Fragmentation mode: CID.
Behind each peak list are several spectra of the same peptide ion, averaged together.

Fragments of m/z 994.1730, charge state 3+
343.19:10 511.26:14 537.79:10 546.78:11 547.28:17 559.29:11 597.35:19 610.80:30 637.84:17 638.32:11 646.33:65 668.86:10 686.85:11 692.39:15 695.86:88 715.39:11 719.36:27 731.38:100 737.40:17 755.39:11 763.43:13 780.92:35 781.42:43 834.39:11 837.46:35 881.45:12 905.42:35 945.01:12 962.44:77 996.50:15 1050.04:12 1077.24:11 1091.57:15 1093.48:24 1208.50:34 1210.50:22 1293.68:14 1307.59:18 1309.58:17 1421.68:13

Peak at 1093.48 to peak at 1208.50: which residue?
Here the gap is 115.02, a match for aspartate (D) with its residue mass of 115.03.

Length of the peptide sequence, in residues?
31 residues long.

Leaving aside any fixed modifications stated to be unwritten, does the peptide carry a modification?
No, there is none to report.

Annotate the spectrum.
y7 719.36, y8 +D 834.39, y9 +A 905.42, y10 +G 962.44, y11 +M 1093.48, y12 +D 1208.50, y13 +V 1307.59, b7 692.39, b8 +A 763.43, b12 1091.57, b13 2+ +E 610.80, b14 2+ +A 646.33, b15 2+ +V 695.86, b16 2+ +A 731.38, b17 2+ +V 780.92, b18 2+ +L 837.46, b15-H2O 2+ 686.85, b17 2+ iso1 781.42

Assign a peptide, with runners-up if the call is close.
TVLHAVAAAGEAEAVAVLVDMGADTSAVDAR
Conf.: 0.99